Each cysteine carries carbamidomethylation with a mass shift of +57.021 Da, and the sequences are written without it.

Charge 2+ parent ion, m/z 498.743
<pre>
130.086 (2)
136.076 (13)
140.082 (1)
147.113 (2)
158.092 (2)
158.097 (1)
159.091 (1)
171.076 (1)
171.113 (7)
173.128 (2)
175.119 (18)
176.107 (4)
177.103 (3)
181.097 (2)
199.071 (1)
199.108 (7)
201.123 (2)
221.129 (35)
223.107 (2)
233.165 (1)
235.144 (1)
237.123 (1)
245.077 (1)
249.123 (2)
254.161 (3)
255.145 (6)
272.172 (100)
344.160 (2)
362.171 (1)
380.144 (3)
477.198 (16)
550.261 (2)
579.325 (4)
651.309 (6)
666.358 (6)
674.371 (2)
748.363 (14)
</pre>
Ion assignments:
* 272.172 = y2
* 221.129 = a2
* 175.119 = y1
* 477.198 = internal PTYD
* 748.363 = y6
* 136.076 = imm. Y
* 199.108 = internal PT
* 171.113 = internal PT-CO
* 255.145 = y2-NH3
* 651.309 = y5
* 380.144 = internal TYD
* 254.161 = y2-H2O
* 249.123 = b2
* 344.160 = internal PTY-H2O
* 181.097 = internal PT-H2O
* 550.261 = y4
* 158.092 = y1-NH3
* 362.171 = internal PTY
Candidate peptides:
* TFPTYDPR 99%
Modifications: none; Elemental formula: C46H65N11O14; Theoretical neutral mass: 995.4712 Da; Explained intensity: 86%; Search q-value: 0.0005

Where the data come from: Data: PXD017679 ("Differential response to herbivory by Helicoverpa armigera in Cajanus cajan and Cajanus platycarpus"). Derived from Cajanus cajan. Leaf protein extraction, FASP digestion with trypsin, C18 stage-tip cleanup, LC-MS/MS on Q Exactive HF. Sample details: material: leaf. Enzyme used for proteolysis: trypsin. Spectra from Q Exactive HF.